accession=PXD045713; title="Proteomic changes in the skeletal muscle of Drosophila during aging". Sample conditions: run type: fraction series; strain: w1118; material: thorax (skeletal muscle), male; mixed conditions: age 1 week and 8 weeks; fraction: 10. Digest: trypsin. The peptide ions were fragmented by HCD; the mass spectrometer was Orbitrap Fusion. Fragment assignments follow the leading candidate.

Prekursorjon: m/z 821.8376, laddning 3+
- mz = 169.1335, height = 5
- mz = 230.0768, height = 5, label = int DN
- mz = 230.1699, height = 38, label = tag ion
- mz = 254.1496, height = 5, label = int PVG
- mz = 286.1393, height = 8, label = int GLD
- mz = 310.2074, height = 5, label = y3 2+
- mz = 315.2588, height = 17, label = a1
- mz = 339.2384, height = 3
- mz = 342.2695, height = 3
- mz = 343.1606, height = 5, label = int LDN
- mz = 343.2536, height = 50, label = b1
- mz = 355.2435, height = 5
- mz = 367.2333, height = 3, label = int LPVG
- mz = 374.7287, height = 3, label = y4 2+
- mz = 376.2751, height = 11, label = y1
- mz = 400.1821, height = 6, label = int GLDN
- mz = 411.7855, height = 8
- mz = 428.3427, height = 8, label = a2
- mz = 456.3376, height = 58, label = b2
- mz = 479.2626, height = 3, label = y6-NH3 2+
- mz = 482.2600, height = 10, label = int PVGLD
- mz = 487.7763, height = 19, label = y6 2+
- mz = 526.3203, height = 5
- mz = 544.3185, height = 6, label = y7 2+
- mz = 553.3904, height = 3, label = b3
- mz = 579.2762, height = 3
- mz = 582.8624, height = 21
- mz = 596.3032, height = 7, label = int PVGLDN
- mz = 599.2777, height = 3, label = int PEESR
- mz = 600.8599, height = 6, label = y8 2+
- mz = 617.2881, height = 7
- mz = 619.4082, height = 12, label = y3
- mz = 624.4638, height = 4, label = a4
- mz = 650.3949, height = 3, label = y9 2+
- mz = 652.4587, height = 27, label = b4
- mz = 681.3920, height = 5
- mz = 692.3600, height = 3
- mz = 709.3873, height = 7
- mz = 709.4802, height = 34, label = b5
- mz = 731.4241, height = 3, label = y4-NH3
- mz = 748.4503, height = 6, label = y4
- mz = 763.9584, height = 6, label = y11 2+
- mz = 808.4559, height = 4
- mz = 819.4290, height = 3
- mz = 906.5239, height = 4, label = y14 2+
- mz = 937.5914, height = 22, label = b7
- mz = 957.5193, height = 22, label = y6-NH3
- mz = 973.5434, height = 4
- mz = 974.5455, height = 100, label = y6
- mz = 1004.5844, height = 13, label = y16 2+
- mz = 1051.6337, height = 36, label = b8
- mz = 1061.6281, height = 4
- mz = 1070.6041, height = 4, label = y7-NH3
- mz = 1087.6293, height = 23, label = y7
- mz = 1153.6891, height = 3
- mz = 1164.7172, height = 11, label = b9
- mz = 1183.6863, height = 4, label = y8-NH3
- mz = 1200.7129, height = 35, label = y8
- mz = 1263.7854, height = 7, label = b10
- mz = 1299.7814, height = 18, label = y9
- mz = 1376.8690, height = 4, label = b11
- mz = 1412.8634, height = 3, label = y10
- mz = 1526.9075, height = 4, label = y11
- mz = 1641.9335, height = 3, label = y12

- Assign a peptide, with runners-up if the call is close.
  (tmt)-LLPVGLDNLVLIPEESRK(tmt), secure, 99%

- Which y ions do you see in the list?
  y1, y3, y4, y6, y7, y8, y9, y10, y11, y12, y14 and y16.

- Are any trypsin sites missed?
  The number of missed sites is 1: after R17.